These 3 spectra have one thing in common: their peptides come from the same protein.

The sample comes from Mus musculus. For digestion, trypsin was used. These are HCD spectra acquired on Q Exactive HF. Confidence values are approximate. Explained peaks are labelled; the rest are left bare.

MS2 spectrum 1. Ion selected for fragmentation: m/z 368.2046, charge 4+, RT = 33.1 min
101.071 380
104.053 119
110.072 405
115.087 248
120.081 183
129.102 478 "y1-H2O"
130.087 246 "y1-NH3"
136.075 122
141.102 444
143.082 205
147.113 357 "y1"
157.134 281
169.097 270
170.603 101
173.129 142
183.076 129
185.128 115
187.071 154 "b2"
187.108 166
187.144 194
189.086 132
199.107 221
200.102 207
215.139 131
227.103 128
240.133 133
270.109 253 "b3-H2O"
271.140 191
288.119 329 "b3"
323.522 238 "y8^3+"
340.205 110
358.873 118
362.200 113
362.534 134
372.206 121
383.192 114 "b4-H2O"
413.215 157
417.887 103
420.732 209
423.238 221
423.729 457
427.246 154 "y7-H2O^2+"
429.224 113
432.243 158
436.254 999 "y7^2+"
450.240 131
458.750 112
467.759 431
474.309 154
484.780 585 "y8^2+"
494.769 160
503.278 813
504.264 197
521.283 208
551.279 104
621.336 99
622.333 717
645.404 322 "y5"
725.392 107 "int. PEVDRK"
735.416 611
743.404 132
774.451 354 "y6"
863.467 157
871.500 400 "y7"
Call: ADTLTPPEVDRKK
Probability: 0.99
Alternative assignments: n/a

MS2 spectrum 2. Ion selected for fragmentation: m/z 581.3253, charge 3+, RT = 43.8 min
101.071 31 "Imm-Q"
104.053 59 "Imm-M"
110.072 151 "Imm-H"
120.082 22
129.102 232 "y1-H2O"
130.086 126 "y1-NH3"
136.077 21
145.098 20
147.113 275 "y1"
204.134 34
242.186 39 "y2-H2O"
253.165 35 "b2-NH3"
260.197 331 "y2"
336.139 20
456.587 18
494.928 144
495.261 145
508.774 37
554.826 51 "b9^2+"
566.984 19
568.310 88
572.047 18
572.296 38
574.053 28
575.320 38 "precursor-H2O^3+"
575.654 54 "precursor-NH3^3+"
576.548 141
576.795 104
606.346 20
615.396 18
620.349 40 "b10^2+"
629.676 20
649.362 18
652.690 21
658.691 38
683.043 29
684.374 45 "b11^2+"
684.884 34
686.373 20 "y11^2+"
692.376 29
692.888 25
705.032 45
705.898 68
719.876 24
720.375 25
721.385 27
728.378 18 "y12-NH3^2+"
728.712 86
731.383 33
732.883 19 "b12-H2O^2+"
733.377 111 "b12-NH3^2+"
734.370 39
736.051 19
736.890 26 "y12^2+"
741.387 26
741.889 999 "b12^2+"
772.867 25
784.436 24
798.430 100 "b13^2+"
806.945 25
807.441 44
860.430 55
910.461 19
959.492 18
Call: LRTMLVRTHMQDLK
Probability: 0.99
Alternative assignments: n/a

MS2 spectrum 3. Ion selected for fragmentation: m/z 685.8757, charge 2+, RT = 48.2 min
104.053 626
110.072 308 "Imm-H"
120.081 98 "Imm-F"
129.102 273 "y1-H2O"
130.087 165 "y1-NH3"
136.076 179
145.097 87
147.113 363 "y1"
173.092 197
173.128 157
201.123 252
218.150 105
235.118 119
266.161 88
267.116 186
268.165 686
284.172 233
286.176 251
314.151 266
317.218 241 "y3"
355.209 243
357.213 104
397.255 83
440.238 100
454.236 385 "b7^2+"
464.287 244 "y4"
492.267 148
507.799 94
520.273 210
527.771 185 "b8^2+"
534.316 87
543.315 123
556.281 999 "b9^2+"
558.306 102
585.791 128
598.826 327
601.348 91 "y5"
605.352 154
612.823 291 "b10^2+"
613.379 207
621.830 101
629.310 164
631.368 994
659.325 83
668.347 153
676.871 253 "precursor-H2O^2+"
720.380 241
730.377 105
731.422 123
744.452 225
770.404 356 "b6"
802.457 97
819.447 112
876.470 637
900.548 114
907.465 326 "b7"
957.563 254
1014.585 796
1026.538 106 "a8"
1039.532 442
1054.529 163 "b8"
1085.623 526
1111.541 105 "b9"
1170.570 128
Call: IREEIEHFGIK
Probability: 0.98
Alternative assignments: n/a

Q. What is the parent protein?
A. Septin-4 (Septin4, P28661).

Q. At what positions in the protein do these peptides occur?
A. ADTLTPPEVDRKK (291-303), IREEIEHFGIK (306-316), LRTMLVRTHMQDLK (383-396).

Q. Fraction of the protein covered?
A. 38 of 478 residues; coverage 8%.